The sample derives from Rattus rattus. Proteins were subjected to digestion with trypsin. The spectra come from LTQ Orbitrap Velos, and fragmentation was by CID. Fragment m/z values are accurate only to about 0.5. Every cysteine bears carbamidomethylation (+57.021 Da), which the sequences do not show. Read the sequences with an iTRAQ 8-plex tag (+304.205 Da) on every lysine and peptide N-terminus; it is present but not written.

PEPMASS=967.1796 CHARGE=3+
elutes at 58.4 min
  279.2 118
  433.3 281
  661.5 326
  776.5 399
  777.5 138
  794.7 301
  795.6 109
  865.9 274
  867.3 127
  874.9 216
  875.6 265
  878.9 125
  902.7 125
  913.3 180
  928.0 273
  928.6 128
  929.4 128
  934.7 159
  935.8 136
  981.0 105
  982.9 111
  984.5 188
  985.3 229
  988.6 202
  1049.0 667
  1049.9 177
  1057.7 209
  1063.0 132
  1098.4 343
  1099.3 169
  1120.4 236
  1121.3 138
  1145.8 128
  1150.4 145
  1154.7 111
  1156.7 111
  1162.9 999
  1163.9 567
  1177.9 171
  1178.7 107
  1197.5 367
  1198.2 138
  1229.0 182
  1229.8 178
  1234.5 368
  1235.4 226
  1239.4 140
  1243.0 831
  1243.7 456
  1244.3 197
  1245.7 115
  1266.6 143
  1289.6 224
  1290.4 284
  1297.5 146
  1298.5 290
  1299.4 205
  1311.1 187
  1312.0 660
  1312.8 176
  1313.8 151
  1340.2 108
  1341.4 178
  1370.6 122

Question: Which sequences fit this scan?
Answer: QIDDVLSVASVRPAVLQVECHPY, probability 99%

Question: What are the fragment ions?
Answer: 279.2 -> y2 | 433.3 -> b1 | 661.5 -> b3 | 776.5 -> b4 | 777.5 -> b4 M+1 | 794.7 -> b12 2+ | 875.6 -> b5 | 878.9 -> b14 2+ | 913.3 -> y16 2+ | 928.0 -> b15 2+ | 988.6 -> b6 | 1049.0 -> b17 2+ | 1057.7 -> b7-H2O | 1063.0 -> y19 2+ | 1098.4 -> b18 2+ | 1120.4 -> y20 2+ | 1156.7 -> b8-H2O | 1162.9 -> b19 2+ | 1177.9 -> y21 2+ | 1234.5 -> y22 2+ | 1243.0 -> b20 2+ | 1245.7 -> b9

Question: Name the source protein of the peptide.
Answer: Aldo-keto reductase family 1 member A1 (Akr1a1, P51635, Rattus norvegicus), residues 168 to 190.